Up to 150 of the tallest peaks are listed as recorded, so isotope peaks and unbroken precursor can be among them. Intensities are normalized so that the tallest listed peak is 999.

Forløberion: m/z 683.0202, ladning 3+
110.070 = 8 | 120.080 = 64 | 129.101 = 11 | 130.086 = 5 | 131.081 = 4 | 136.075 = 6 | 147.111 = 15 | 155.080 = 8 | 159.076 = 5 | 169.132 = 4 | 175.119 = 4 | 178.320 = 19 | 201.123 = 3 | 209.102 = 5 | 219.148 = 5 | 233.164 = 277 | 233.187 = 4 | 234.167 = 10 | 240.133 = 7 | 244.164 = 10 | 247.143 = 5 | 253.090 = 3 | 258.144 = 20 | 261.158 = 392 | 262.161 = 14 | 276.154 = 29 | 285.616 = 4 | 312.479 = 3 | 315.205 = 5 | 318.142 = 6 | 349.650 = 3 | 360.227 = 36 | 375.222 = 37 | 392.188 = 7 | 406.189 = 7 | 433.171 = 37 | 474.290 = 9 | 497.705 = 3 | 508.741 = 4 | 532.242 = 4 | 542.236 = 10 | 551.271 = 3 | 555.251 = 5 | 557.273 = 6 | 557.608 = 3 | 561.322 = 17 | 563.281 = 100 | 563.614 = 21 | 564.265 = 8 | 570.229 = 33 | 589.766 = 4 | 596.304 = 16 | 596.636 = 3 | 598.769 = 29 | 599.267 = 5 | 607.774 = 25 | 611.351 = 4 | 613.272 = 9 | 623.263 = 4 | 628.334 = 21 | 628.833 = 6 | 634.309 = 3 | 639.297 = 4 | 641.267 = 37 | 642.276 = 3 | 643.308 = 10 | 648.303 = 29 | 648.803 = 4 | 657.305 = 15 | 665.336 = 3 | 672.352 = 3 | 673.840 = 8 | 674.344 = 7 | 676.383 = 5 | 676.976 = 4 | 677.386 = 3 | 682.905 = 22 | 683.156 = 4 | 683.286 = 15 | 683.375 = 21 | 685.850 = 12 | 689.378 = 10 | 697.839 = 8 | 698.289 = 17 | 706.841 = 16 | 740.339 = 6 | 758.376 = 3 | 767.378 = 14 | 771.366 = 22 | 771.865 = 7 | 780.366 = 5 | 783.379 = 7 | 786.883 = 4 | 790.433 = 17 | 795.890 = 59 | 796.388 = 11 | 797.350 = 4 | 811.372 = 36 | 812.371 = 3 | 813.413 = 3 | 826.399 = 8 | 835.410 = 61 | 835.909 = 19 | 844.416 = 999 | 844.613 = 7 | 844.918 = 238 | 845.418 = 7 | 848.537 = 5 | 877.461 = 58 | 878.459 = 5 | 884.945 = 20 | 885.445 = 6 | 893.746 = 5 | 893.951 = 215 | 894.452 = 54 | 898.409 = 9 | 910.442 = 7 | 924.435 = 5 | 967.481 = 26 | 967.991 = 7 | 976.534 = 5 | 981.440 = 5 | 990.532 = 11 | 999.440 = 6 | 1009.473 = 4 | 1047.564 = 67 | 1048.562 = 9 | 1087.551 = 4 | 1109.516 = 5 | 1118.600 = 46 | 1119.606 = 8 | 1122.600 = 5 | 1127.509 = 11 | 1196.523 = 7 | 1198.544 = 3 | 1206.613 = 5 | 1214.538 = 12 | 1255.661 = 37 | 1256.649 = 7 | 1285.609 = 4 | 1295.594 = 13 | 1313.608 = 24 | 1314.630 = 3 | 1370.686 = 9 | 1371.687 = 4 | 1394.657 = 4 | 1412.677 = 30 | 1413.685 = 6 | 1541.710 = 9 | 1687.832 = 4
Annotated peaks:
- y1, 147.11
- y2, 276.15
- y3, 375.22
- y4, 474.29
- y5, 561.32
- y6, 689.38
- y7, 790.43
- y8, 877.46
- y10, 1047.56
- y11, 1118.60
- y12, 1255.66
- y12^2, 628.33
- y13, 1370.69
- y13^2, 685.85
- y14^2, 767.38
- y15^2, 795.89
- y16, 1687.83
- y16^2, 844.42
- y16^3, 563.28
- y17^2, 893.95
- y17^3, 596.30
- y18^2, 967.48
- b2, 261.16
- b3, 360.23
- y1-18, 129.10
- y1-17, 130.09
- y2-18, 258.14
- y6-17, 672.35
- y14-18^2, 758.38
- y15-18^2, 786.88
- y16-18^2, 835.41
- y17-18^2, 884.95
- a2, 233.16
- int PG, 155.08
- int IS, 201.12
- int HA, 209.10
- int FV-28, 219.15
- int FV, 247.14
- int PGY, 318.14
- int PGYD, 433.17
- int PGYDH, 570.23
- int PGYDHA, 641.27
- H immonium, 110.07
- F immonium, 120.08
- Y immonium, 136.08
- a2 isotope, 234.17
- b2 isotope, 262.16
- y16^3 isotope, 563.61
- y17^3 isotope, 596.64
- y12^2 isotope, 628.83
- int PGYDHA isotope, 642.28
- y15^2 isotope, 796.39
- y16-18^2 isotope, 835.91
- y16^2 isotope, 844.92
- y16^2 2nd isotope, 845.42
- y8 isotope, 878.46
- y17-18^2 isotope, 885.45
- y17^2 isotope, 894.45
- y18^2 isotope, 967.99
- y10 isotope, 1048.56
- y11 isotope, 1119.61
- y13 isotope, 1371.69
Peptide candidates:
* LFVPGYDHAGISTQSVVEK 0.99
Modifications: none; Error: -1.7 ppm; Backbone bonds with an ion: 17 of 18; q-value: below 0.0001; Specificity: one end was not made by the enzyme; Order not shown by the fragments: G10-I11

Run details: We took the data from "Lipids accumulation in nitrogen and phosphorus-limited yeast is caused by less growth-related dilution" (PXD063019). The study's record names Yarrowia lipolytica and Rhodotorula toruloides. Recorded for this sample: strain: IFO0880; material: cells; method: label-free data-dependent acquisition, Orbitrap Fusion Lumos. Proteolytic enzyme: trypsin. MS2 fragmentation method: HCD.